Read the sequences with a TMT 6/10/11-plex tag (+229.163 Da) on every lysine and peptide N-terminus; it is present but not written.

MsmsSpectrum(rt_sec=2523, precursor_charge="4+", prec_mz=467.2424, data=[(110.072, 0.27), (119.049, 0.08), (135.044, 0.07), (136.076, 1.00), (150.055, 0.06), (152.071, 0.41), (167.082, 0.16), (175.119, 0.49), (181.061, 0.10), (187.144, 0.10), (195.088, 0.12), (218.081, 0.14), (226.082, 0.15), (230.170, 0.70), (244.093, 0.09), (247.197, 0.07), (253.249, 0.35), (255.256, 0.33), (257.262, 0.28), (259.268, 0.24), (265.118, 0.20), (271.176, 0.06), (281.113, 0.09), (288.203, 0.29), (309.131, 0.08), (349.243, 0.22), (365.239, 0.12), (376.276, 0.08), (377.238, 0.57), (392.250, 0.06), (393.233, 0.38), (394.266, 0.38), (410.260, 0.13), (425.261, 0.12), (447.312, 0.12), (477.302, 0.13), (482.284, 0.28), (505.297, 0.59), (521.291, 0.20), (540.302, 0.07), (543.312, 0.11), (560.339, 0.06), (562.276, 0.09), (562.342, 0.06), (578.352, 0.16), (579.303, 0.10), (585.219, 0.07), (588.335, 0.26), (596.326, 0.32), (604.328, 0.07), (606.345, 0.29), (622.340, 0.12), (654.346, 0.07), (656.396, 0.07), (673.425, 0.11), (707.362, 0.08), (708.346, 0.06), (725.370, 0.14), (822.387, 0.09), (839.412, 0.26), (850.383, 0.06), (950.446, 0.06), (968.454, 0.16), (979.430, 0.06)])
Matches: no confident match

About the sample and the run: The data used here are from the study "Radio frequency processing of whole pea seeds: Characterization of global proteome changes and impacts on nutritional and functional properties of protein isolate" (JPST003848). Sample species: Lathyrus oleraceus subsp. oleraceus. Recorded for this sample: material: seed protein isolate. The digestion used trypsin. Acquired on Q Exactive.